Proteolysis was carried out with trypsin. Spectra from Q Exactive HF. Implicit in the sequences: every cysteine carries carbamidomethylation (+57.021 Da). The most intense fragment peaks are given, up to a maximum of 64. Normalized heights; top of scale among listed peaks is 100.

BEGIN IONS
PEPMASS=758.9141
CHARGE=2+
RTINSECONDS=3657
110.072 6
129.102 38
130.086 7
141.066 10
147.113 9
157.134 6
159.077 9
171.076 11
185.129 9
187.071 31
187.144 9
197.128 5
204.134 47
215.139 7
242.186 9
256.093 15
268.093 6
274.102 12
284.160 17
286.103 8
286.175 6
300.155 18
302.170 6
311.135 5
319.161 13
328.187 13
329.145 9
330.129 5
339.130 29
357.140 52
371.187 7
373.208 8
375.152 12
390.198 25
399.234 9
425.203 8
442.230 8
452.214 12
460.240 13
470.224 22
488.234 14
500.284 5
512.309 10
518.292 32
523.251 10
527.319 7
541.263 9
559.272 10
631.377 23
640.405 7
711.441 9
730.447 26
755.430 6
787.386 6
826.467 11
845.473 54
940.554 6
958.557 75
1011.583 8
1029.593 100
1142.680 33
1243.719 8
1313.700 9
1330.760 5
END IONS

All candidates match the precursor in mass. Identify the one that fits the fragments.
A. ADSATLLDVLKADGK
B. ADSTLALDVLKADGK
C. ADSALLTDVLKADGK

B

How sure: secure
Peaks accounted for:
147.113 y1 +K
204.134 y2 +G
319.161 y3 +D
390.198 y4 +A
518.292 y5 +K
631.377 y6 +L
730.447 y7 +V
845.473 y8 +D
958.557 y9 +L
1029.593 y10 +A
1142.680 y11 +L
1243.719 y12 +T
1330.760 y13 +S
187.071 b2 +AD
274.102 b3 +S
375.152 b4 +T
488.234 b5 +L
559.272 b6 +A
787.386 b8 +LD
1313.700 b13
129.102 y1-H2O
130.086 y1-NH3
500.284 y5-H2O
940.554 y9-H2O
1011.583 y10-H2O
256.093 b3-H2O
357.140 b4-H2O
470.224 b5-H2O
541.263 b6-H2O
159.077 a2
460.240 a5
157.134 int. LA-CO
185.129 int. LA
187.144 int. TL-CO
197.128 int. TL-H2O
215.139 int. TL
242.186 int. LK
284.160 int. STL-H2O
286.175 int. TLA
300.155 int. ALD
302.170 int. STL
328.187 int. LDV
373.208 int. STLA